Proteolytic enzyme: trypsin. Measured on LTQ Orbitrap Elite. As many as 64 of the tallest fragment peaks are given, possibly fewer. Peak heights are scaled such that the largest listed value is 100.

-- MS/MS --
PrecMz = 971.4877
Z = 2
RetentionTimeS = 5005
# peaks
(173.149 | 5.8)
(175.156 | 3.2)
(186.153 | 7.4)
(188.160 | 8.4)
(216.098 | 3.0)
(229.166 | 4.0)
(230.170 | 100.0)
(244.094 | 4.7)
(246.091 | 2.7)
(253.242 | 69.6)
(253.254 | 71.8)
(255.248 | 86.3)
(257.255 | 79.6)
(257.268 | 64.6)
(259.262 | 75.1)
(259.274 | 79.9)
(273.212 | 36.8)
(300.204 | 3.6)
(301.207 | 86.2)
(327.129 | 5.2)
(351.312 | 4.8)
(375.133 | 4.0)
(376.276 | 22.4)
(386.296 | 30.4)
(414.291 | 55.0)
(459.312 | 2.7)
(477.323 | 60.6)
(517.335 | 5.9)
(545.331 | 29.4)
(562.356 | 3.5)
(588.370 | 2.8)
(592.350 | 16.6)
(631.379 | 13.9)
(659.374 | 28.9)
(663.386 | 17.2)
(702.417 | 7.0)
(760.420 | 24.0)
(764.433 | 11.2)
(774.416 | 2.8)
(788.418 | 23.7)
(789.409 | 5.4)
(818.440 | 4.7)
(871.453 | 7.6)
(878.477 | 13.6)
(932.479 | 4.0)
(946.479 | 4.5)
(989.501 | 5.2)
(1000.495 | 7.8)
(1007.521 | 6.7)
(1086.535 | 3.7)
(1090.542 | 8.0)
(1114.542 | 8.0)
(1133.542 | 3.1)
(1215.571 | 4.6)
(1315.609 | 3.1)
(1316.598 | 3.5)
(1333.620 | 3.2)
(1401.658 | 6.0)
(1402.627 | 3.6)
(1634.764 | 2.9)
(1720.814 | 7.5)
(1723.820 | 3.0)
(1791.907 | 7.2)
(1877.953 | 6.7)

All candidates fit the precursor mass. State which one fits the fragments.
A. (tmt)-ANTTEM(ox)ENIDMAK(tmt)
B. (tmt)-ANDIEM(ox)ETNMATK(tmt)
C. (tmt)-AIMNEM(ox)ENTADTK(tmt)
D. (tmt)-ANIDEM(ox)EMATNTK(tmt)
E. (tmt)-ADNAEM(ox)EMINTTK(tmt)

Which one? C, (tmt)-AIMNEM(ox)ENTADTK(tmt).

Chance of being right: 0.99
Interpreted peaks:
376.276 → y1
477.323 → y2
592.350 → y3
663.386 → y4
764.433 → y5
878.477 → y6
1007.521 → y7
301.207 → b1
414.291 → b2
545.331 → b3
659.374 → b4
788.418 → b5
459.312 → y2-H2O
989.501 → y7-H2O
871.453 → b6-CH4SO
1000.495 → b7-CH4SO
1114.542 → b8-CH4SO
1401.658 → b11-CH4SO
273.212 → a1
386.296 → a2
517.335 → a3
631.379 → a4
760.420 → a5
375.133 → internal-MNE
230.170 → tag ion